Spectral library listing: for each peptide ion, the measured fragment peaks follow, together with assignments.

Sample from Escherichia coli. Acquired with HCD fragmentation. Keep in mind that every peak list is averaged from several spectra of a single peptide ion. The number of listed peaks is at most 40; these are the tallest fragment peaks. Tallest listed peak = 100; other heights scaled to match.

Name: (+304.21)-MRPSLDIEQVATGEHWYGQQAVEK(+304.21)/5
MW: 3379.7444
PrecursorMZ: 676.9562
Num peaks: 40
101.072 71 imm Q
102.056 25 imm E
110.072 100 imm H
129.067 16
136.077 25 imm Y
143.100 15
145.101 17
147.109 17
159.093 30 imm W
163.099 15
166.102 27
175.120 19
183.150 14
201.184 55
203.185 16
205.191 18
219.194 52
221.195 16
223.202 19
259.094 12
305.211 19 tag ion
323.222 28
440.281 13
451.318 90 y1
502.780 53 b6^2
559.322 25 b7^2
562.351 22 y2-18
580.362 77 y2
623.844 51 b8^2
632.357 14
657.013 25 b15^3
679.433 34 y3
687.873 77 b9^2
719.038 13 b16^3
737.408 24 b10^2
773.417 15
773.726 12
792.401 15 b18^3
835.086 15 b19^3
916.484 15 b14^2
Probability: 0.99

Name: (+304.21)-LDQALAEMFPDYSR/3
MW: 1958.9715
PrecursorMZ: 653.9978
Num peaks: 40
101.072 21 imm Q
102.056 34 imm E
104.054 42 imm M
110.073 22
136.077 22 imm Y
143.101 14
145.102 18
147.110 14
166.103 57
175.121 33 y1
183.151 15
185.130 14 internal AL
201.089 27 internal AE
201.185 35
213.089 27 internal PD
219.195 34
245.128 13 y2-17
259.095 58
261.102 23
305.212 26 tag ion
319.153 16 y5^2
331.196 17
366.715 34
418.297 40 b1
425.218 69 y3
451.319 33
493.278 15
533.326 57 b2
540.245 16 y4
620.275 14 y5-17
637.300 84 y5
661.385 66 b3
732.423 100 b4
784.369 33 y6
845.509 31 b5
915.409 24 y7
916.570 16
1044.446 16 y8
1045.615 22
1115.489 23 y9
Probability: 0.99

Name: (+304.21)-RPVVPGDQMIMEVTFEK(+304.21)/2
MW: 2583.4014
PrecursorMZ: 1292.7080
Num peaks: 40
139.087 16
141.094 13
143.100 21
145.100 18
145.111 18
147.110 17
149.118 18
201.184 67
203.184 25
205.191 29
219.195 48
221.195 13
223.202 16
305.211 19 tag ion
419.291 20
444.286 31
451.318 70 y1
461.312 51 b1
577.337 30 b8^2
580.365 17 y2
640.412 12 b3-17
642.858 34 b9^2
699.399 27 b10^2
727.430 19 y3
728.527 17
739.473 14 b4-17
756.507 42 b4
828.479 23 y4
829.445 23 b12^2
921.008 11
928.576 11
1025.607 100 b7
1153.640 11
1284.207 12 p-17^2
1284.711 24 b9
1657.880 19 b12
2135.128 15
2152.137 14
2280.213 38
2281.219 58
Probability: 0.99